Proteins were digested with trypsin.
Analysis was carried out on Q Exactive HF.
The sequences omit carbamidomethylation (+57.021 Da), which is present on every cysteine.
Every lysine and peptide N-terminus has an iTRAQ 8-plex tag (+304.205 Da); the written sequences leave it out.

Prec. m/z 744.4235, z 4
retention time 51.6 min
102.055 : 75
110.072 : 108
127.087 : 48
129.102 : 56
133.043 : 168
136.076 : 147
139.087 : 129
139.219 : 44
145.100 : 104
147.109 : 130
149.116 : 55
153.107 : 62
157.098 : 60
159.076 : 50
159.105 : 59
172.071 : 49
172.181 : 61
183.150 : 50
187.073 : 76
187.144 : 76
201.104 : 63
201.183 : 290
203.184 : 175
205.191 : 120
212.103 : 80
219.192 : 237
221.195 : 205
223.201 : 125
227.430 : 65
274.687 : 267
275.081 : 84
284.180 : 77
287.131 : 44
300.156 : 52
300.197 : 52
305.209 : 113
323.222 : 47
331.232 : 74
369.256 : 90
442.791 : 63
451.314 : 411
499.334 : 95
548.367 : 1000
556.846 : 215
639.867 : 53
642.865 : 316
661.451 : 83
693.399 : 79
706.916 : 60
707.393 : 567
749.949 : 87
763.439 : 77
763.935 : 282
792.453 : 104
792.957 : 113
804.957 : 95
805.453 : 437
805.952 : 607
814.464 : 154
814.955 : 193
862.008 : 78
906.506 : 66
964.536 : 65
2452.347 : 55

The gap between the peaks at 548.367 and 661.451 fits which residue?
The interval measures 113.084 and matches leucine or isoleucine (L/I), residue mass 113.084.

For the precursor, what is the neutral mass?
2973.665 Da, which is the difference m/z − 1.00728 multiplied by 4.

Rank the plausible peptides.
KFLDGDELTLADCNLLPK (confidence 99%)

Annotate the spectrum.
y2 at 548.37 | b9-17^2+ at 805.95 | b7^2+ at 707.39 | b9-18^2+ at 805.45 | y1 at 451.31 | b6^2+ at 642.87 | b8^2+ at 763.94 | y2^2+ at 274.69 | b4^2+ at 556.85 | imm. C(cam) at 133.04 | b9^2+ at 814.46 | tag ion at 305.21 | b3^2+ at 499.33 | b1^2+ at 369.26 | int CN at 275.08 | y3 at 661.45 | b10-18^2+ at 862.01 | imm. E at 102.06 | y3^2+ at 331.23 | b11^2+ at 906.51 | b2^2+ at 442.79 | int LAD at 300.16

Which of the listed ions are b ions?
b1, b2, b3, b4, b6, b7, b8, b9 and b11.

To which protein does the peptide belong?
Chloride intracellular channel protein (A0A8C2RIL3), residues 336 to 353 (not unique: other genes encoding it, 4).